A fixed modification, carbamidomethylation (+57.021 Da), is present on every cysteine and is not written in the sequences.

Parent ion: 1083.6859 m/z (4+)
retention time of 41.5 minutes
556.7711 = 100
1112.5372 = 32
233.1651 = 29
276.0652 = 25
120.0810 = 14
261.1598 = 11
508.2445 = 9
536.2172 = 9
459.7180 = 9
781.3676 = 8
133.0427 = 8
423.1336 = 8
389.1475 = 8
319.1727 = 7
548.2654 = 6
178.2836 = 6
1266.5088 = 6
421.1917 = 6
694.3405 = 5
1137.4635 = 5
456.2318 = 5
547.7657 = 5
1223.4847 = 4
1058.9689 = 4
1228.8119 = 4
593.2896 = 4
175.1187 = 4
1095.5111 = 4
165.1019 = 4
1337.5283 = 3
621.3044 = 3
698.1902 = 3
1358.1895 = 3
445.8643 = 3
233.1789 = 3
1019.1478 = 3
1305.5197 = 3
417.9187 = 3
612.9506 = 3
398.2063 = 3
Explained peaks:
  175.1187 y1
  319.1727 y3
  456.2318 y4
  593.2896 y5
  694.3405 y6
  781.3676 y7
  459.7180 y8(2+)
  508.2445 y9(2+)
  1112.5372 y10
  556.7711 y10(2+)
  261.1598 b2
  421.1917 b3
  536.2172 b4
  1095.5111 y10-NH3
  547.7657 y10-H2O(2+)
  233.1651 a2
  276.0652 internal CD
  389.1475 internal CDI
  398.2063 internal PTQA
  423.1336 internal FCD
  120.0810 Imm-F
  133.0427 Imm-C(cam)
  548.2654 y10-H2O(2+) isotope
Proposed sequence: LFCDICDCFDLHDTEDCPTQAQM(ox)SEDPPHSTHHGSR
Confidence: good, 90%
Formula: C176H259N53O66S5
Calculated mass: 4330.7143 Da
Precursor mass error: +0.0 ppm
Explained intensity: 83%
Backbone bonds with an ion: 12 of 35
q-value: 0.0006
Organism: Homo sapiens
Order not fixed by the main ion series: L1-F2, I5-D26, G34-S35

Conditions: Sampled organism(s): Homo sapiens. Structural study of the dynactin complex combining cryo-EM with crosslinking mass spectrometry to build models of the shoulder and pointed end. Purified dynactin was crosslinked with BS3, digested, and crosslinked peptides were enriched by strong cation exchange and size exclusion chromatography fractionation before LC-MS/MS; crosslinks support subunit assignment. Experimental condition: run type: fraction series; material: purified dynactin complex from brain; treatment: BS3 crosslinking; dose: 1.5 mM BS3; time: 2 hours crosslinking at 4 °C; extract: strong cation exchange crosslink enrichment; fraction: SCX fractions 24-27. Protease used: trypsin. Measured on Orbitrap Fusion Lumos.